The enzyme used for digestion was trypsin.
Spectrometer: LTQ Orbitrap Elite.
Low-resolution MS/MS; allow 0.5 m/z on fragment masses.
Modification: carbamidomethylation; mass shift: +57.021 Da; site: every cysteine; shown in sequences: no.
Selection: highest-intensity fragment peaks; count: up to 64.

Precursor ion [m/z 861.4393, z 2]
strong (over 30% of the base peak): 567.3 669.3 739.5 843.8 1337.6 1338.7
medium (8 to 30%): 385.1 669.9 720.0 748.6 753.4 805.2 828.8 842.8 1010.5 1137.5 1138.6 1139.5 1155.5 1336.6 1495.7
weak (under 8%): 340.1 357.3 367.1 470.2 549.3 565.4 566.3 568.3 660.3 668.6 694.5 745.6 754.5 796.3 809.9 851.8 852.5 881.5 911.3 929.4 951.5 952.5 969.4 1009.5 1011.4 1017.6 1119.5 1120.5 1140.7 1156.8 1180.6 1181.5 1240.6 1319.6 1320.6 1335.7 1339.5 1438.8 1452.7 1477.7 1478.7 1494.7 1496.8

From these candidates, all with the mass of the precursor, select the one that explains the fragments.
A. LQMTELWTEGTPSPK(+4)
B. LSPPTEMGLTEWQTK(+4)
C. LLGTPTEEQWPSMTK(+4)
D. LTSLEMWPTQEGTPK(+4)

C
Matched fragment ions of the b and y series: 2 for A, 5 for B, 18 for C and 2 for D.

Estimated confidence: secure, 99%
Peak assignments: 470.2 y4, 567.3 y5, 753.4 y6, 881.5 y7, 1010.5 y8, 1139.5 y9, 1240.6 y10, 1337.6 y11, 669.3 y11 2+, 720.0 y12 2+, 1495.7 y13, 748.6 y13 2+, 805.2 y14 2+, 385.1 b4, 969.4 b9, 1155.5 b10, 549.3 y5-H2O, 1319.6 y11-H2O, 1477.7 y13-H2O, 739.5 y13-H2O 2+, 367.1 b4-H2O, 565.4 b6-H2O, 566.3 b6-NH3, 951.5 b9-H2O, 1137.5 b10-H2O, 1452.7 b13-H2O, 357.3 a4, 852.5 p-H2O 2+, 568.3 y5 isotope, 754.5 y6 isotope, 1011.4 y8 isotope, 1138.6 b10-H2O isotope, 1140.7 y9 isotope, 1338.7 y11 isotope, 1496.8 y13 isotope